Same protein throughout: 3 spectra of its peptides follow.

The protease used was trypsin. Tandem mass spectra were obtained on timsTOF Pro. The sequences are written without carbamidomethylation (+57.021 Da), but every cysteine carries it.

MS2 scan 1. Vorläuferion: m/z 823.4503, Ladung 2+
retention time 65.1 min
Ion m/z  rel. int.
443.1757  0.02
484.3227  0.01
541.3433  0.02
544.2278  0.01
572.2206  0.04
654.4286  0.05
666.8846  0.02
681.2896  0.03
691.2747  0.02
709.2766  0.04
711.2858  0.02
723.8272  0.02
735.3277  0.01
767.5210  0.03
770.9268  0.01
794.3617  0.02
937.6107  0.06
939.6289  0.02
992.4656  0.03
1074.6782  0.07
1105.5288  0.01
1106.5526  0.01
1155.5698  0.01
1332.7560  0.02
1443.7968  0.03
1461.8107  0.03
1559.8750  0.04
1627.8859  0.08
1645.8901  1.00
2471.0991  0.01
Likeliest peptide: SPEEEHLGILGPVLR
Confidence: 99%
Annotated peaks: {"y4+": 484.3227, "y5+": 541.3433, "y6+": 654.4286, "y9+": 937.6107, "y10+": 1074.6782, "y12+": 1332.7560, "y12++": 666.8846, "y13+": 1461.8107, "b4+": 443.1757, "b5+": 572.2206, "b6+": 709.2766, "b9+": 992.4656, "y13-H2O+": 1443.7968, "y14-H2O++": 770.9268, "prec+": 1645.8901, "internal-PEEEHL": 735.3277}

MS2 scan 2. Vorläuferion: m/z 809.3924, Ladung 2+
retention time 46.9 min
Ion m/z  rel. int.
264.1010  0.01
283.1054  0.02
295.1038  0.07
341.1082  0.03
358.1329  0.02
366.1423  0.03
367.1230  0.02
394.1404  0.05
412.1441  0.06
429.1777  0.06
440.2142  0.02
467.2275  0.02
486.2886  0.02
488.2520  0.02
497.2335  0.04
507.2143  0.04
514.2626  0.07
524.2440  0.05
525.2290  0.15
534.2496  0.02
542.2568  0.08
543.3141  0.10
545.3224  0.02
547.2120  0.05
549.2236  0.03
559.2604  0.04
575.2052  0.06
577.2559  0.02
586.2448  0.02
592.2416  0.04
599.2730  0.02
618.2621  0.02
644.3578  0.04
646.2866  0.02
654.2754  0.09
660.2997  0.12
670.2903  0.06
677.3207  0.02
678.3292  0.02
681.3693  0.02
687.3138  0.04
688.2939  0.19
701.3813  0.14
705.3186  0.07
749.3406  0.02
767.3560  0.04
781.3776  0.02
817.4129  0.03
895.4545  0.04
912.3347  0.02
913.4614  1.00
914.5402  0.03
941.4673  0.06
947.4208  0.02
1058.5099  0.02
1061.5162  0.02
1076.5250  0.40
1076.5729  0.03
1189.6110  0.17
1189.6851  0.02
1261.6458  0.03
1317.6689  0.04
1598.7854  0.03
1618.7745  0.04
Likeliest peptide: GNEGALYPDGTGPELK
Confidence: 98%
Annotated peaks: {"y4+": 486.2886, "y5+": 543.3141, "y6+": 644.3578, "y7+": 701.3813, "y9+": 913.4614, "y10+": 1076.5250, "y11+": 1189.6110, "y13+": 1317.6689, "b4+": 358.1329, "b5+": 429.1777, "b6+": 542.2568, "b7+": 705.3186, "y9-H2O+": 895.4545, "y10-H2O+": 1058.5099, "b3-H2O+": 283.1054, "b4-NH3+": 341.1082, "b5-NH3+": 412.1441, "b6-H2O+": 524.2440, "b6-NH3+": 525.2290, "b7-H2O+": 687.3138, "b7-NH3+": 688.2939, "a6+": 514.2626, "a7+": 677.3207}

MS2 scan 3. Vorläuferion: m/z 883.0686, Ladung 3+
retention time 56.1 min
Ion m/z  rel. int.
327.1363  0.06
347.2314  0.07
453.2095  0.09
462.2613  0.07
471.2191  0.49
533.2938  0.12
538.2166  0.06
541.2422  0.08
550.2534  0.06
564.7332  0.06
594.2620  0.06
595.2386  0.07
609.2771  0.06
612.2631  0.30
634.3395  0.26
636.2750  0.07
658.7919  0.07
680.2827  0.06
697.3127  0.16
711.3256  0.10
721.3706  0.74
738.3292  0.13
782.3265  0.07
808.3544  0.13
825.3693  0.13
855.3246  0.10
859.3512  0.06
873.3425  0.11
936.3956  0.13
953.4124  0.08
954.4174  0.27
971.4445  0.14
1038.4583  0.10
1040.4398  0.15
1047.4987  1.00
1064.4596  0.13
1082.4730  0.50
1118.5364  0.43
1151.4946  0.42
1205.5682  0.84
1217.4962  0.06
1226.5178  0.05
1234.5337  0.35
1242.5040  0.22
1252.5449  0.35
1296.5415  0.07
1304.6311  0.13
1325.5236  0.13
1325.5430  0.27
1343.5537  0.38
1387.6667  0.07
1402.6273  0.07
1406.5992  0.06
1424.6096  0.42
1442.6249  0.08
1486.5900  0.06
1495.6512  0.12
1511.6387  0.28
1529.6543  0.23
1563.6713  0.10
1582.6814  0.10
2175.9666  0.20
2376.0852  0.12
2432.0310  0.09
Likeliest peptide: NTGPTPEQEQCTVSAYYSTADVTK
Confidence: 98%
Annotated peaks: {"y3+": 347.2314, "y5+": 533.2938, "y6+": 634.3395, "y7+": 721.3706, "y9+": 1047.4987, "y10+": 1118.5364, "y11+": 1205.5682, "y12+": 1304.6311, "b5+": 471.2191, "b7+": 697.3127, "b8+": 825.3693, "b9+": 954.4174, "b10+": 1082.4730, "b11+": 1242.5040, "b12+": 1343.5537, "b13+": 1442.6249, "b14+": 1529.6543, "y13-H2O+": 1387.6667, "b5-H2O+": 453.2095, "b7-NH3+": 680.2827, "b8-NH3+": 808.3544, "b10-H2O+": 1064.4596, "b12-H2O+": 1325.5430, "b13-H2O+": 1424.6096, "b14-H2O+": 1511.6387, "b15-H2O+": 1582.6814, "internal-YY": 327.1363, "internal-PEQEQ": 612.2631}

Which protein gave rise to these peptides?
Hephaestin (cp, A0A8C9YR00, Sander lucioperca).

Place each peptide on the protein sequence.
GNEGALYPDGTGPELK (133-148), SPEEEHLGILGPVLR (433-447), NTGPTPEQEQCTVSAYYSTADVTK (868-891).

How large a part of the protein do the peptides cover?
Residue count: 55 covered of 1089 total (5%).